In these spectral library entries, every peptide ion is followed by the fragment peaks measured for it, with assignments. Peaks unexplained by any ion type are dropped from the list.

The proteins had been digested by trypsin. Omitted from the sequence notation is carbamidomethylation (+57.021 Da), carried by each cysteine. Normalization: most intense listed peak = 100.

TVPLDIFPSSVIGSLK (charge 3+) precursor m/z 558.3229
120.081, 78 immonium F
129.102, 15 y1-H2O
130.086, 8 y1-NH3
143.118, 3 IG-CO internal
147.113, 15 y1
157.097, 4 PS-CO internal
171.113, 3 IG internal
173.128, 100 a2
183.149, 33 PL-CO internal
185.092, 8 PS internal
197.128, 3 VP internal
201.123, 35 b2
211.144, 13 PL internal
229.118, 5 LD internal
245.128, 2 FP internal
260.197, 3 y2
272.123, 2 PSS internal
326.171, 89 PLD internal
347.228, 8 y3
371.192, 3 PSSV internal
404.251, 23 y4
411.260, 25 b4
439.255, 30 PLDI internal
444.263, 12 y9++
444.766, 13 y9++ M+1
473.239, 4 DIFP internal
484.276, 3 PSSVI internal
517.334, 37 y5
586.322, 15 PLDIF internal
616.402, 3 y6
621.359, 3 b6-H2O
703.434, 16 y7
790.468, 24 y8
869.506, 3 y9-H2O
887.519, 63 y9
1034.586, 13 y10
1147.668, 4 y11
1262.694, 9 y12
Reliability: confident

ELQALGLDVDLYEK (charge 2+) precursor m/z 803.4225
101.071, 23 immonium Q
129.102, 12 y1-H2O
130.086, 6 y1-NH3
136.075, 17 immonium Y
147.112, 12 y1
157.133, 6 AL-CO internal
171.112, 5 LG internal
172.108, 7 QA-CO internal
185.128, 12 AL internal
200.102, 15 QA internal
201.123, 6 LD-CO internal
215.139, 28 a2
225.123, 19 b2-H2O
229.118, 8 LD internal
242.149, 13 LQ internal
243.133, 12 b2
258.144, 9 y2-H2O
276.155, 10 y2
313.186, 11 LQA internal
330.129, 7 DVD internal
353.181, 87 b3-H2O
371.191, 30 b3
424.218, 33 b4-H2O
439.218, 25 y3
442.228, 24 b4
443.213, 5 LDVD internal
537.302, 4 b5-H2O
552.301, 27 y4
667.326, 16 y5
673.354, 12 y12-H2O++
766.396, 18 y6
881.422, 30 y7
994.506, 16 y8
1051.528, 100 y9
1164.611, 44 y10
1235.650, 30 y11
1346.683, 5 y12-NH3
Reliability: confident

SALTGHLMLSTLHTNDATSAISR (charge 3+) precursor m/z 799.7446
110.071, 71 immonium H
159.076, 24 b2
175.119, 27 y1
215.139, 13 LT internal
216.097, 11 TN internal
251.150, 13 HL internal
272.159, 22 b3
286.174, 11 ALT internal
539.290, 21 a6
567.287, 23 b6
577.780, 11 y11-H2O++
586.785, 42 y11++
680.369, 26 b7
705.387, 53 y7
793.740, 28 prec-H2O+++
793.905, 24 y15++
794.073, 61 prec-NH3+++
820.412, 12 y8
859.429, 45 y16++
915.976, 46 y17++
934.457, 57 y9
1013.002, 13 y19++
1035.502, 100 y10
1063.530, 24 y20++
1094.558, 14 b11-H2O
1172.568, 32 y11
1207.651, 12 b12-H2O
1225.652, 11 b12
Reliability: confident